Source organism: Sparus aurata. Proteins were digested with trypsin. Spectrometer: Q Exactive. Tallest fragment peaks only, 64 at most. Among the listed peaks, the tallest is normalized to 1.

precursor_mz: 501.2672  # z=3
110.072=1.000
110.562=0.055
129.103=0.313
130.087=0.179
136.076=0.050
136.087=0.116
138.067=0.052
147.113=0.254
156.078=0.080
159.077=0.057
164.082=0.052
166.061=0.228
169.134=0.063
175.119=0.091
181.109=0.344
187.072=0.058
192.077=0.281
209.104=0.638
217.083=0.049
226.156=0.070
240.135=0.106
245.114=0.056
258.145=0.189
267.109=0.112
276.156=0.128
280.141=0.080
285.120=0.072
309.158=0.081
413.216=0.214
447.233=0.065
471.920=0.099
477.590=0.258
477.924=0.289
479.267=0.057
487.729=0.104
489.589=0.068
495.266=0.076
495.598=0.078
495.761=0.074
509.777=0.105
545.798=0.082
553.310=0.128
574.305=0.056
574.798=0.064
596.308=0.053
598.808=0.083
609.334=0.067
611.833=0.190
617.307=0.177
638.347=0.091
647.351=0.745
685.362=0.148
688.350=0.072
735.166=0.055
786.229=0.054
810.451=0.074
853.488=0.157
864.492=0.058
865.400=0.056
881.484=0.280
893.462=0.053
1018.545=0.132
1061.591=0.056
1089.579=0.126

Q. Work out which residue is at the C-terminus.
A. K = lysine.

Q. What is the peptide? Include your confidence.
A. AHATIRENPVHEK
Match confidence: firm

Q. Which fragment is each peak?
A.
ion	m/z
immonium H	110.072
y1-18	129.103
y1-17	130.087
y1	147.113
a2	181.109
b2	209.104
y2-18	258.145
int HE	267.109
y2	276.156
b3	280.141
y3	413.216
b8^2	447.233
y12^3	477.590
y12^3 iso1	477.924
precursor-18^3	495.266
precursor-17^3	495.598
b9^2	495.761
y5	609.334
y10^2	611.833
y11-18^2	638.347
y11^2	647.351
b8	893.462
a10	1061.591
b10	1089.579